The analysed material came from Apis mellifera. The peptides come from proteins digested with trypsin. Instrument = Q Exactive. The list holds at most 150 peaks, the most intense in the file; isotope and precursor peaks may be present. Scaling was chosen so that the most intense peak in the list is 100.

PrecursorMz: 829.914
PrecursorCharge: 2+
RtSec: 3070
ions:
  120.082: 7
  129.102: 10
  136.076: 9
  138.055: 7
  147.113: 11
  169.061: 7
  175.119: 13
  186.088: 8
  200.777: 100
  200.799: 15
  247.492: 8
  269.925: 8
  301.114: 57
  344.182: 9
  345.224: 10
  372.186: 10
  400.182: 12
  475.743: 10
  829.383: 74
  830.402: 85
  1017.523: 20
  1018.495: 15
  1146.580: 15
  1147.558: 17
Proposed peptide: ANDVIEGNIDVEDKK (0.90)
Mods: none
Intensity explained: 25%
Backbone bonds with an ion: 5 of 14
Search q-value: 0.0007
Source protein: Odorant binding protein 14 precursor (Obp14, A0A8U0WQC3)
Taxon: Apis mellifera
Observed mass: 1657.813 Da
Residues the ladder does not order: A1-N2, I5-E6, G7-K14
Labelled peaks: y1 +K = 147.113, y9 = 1017.523, b2 +AN = 186.088, b3 +D = 301.114, b4 +V = 400.182, y1-H2O = 129.102, b2-NH3 = 169.061, a4 = 372.186